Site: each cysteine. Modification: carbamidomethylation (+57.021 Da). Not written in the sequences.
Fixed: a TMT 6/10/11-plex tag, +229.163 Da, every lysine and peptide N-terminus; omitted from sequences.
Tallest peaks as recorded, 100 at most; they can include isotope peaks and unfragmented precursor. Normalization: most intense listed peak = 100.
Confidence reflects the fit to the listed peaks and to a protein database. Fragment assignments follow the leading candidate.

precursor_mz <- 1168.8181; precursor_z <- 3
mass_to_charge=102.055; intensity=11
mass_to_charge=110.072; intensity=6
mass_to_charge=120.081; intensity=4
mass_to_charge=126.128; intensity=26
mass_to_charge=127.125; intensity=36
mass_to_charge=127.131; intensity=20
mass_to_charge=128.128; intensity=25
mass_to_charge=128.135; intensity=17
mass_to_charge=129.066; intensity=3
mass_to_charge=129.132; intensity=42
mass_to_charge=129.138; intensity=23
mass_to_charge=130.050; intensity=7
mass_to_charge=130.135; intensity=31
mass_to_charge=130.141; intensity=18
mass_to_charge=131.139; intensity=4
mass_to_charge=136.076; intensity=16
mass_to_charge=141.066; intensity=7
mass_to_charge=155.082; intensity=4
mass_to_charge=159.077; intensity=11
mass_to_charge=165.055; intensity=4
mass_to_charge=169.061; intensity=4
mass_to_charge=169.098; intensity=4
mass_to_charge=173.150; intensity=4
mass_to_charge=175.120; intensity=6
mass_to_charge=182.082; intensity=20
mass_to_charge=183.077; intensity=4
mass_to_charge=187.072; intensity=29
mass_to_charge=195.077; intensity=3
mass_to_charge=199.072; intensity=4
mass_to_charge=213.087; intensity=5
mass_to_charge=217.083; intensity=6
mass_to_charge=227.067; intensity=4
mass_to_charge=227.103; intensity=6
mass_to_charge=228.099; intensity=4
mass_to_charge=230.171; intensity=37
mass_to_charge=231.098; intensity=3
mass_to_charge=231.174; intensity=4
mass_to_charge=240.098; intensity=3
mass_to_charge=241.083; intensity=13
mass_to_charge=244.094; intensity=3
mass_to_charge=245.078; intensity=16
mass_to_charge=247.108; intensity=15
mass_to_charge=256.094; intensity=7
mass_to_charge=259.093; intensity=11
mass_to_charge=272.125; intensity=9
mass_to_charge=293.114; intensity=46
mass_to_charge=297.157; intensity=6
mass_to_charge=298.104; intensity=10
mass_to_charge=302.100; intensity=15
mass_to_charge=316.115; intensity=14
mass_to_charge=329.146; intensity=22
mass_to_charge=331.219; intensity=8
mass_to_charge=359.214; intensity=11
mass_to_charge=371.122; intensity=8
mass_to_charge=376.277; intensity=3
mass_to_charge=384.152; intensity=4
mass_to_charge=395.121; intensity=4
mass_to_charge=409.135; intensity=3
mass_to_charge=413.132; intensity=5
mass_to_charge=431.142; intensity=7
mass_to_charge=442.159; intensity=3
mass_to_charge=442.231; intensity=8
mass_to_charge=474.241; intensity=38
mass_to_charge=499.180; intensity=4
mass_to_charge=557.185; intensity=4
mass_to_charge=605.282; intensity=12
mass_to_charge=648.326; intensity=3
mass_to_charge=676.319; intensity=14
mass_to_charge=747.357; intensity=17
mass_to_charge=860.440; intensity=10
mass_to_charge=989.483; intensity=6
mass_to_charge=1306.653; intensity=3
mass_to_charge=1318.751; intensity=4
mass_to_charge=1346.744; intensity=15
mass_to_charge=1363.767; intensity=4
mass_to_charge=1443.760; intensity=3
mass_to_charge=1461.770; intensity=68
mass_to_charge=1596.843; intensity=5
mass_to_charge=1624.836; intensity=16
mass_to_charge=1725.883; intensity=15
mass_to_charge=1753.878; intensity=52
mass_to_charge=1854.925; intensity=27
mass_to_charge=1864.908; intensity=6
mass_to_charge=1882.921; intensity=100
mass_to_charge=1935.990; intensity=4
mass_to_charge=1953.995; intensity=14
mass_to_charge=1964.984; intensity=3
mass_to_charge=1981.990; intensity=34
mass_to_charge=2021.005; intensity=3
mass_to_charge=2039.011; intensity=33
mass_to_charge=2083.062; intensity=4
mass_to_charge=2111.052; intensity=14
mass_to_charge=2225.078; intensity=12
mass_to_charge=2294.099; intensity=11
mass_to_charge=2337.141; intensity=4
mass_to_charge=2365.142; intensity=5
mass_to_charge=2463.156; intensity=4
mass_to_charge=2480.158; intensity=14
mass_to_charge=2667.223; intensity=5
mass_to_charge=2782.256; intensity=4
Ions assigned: 182.082 = y1+ +Y; 359.214 = b1+ +E; 474.241 = b2+ +D; 605.282 = b3+ +M; 676.319 = b4+ +A; 747.357 = b5+ +A; 860.440 = b6+ +L; 989.483 = b7+ +E; 1346.744 = b8+ +K; 1461.770 = b9+ +D; 1624.836 = b10+ +Y; 1753.878 = b11+ +E; 1882.921 = b12+ +E; 1981.990 = b13+ +V; 2039.011 = b14+ +G; 2225.078 = b16+ +AD; 293.114 = y2-H2O+; 1443.760 = b9-H2O+; 1864.908 = b12-H2O+; 2021.005 = b14-H2O+; 2294.099 = b17-H3PO4+; 2365.142 = b18-H3PO4+; 2480.158 = b19-H3PO4+; 331.219 = a1+; 648.326 = a4+; 1318.751 = a8+; 1596.843 = a10+; 1725.883 = a11+; 1854.925 = a12+; 1953.995 = a13+; 129.066 = internal GA; 159.077 = internal AD-CO; 187.072 = internal AD; 217.083 = internal ED-CO; 227.067 = internal ED-H2O; 231.098 = internal EE-CO; 241.083 = internal EE-H2O; 244.094 = internal GAD; 245.078 = internal ED; 259.093 = internal EE; 298.104 = internal EGE-H2O; 302.100 = internal DGE; 316.115 = internal EGE; 431.142 = internal GEDE; 102.055 = imm. E; 136.076 = imm. Y; 230.171 = intact tag; 126.128 = tag reporter; 127.125 = tag reporter; 127.131 = tag reporter; 128.128 = tag reporter; 128.135 = tag reporter; 129.132 = tag reporter; 129.138 = tag reporter; 130.135 = tag reporter; 130.141 = tag reporter; 131.139 = tag reporter; 231.174 = intact tag 13C
First choice: EDMAALEKDYEEVGADS[+79.9663]ADGEDEGEEY
ID confidence: 99%
Close rivals: n/a
Modifications: phosphorylation on S17; Monoisotopic mass: 3503.4377 Da; Precursor mass error: -1.5 ppm; From protein: Tubulin alpha-1C chain (TUBA1C, Q9BQE3); Location: 423-449; Residues whose order the peaks leave open: A15-D16, S17-E26

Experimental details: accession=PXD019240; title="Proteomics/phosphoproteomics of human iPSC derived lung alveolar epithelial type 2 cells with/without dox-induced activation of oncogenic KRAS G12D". Sample source (organism): Homo sapiens. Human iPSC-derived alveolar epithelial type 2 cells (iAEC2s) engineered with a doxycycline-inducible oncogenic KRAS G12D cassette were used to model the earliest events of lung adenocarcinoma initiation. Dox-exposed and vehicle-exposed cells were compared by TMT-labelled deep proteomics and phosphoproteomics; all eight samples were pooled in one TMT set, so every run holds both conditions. Digestion of the proteins employed trypsin. Note that the instrument was Q Exactive HF-X. The software merged each recognised isotope cluster into one peak at charge 1.